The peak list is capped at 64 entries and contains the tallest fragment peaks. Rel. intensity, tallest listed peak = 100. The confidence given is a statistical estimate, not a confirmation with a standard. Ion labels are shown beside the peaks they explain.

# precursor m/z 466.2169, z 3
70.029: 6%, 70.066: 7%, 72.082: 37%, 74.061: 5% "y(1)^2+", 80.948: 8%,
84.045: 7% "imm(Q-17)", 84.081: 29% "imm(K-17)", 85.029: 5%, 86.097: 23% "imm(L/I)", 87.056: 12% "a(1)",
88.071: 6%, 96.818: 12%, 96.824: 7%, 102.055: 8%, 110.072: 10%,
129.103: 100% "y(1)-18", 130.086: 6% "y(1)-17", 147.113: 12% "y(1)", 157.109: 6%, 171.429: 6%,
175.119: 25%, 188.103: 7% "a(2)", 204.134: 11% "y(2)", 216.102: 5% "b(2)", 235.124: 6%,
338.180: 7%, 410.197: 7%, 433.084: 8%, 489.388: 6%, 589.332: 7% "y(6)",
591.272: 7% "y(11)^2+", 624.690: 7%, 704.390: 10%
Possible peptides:
* NTSDKDM(ox)SGLQGK, high, 90%
Elemental formula: C54H93N17O24S; Monoisotopic mass: 1395.6300 Da; Error: -0.8 ppm; Share of listed intensity explained: 55%; Bonds covered: 4 of 12; From protein: TraT complement resistance protein (traT, P13979); Neutral mass: 1395.629 Da; Order not shown by the fragments: N1-T2, S3-M7, S8-Q11

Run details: Sample origin: Escherichia coli. Recorded for this sample: strain: K-12; material: cell pellet; medium: M9 minimal medium with glucose. The enzyme used for digestion was trypsin. Acquisition details: instrument Q Exactive Plus, fragmentation HCD.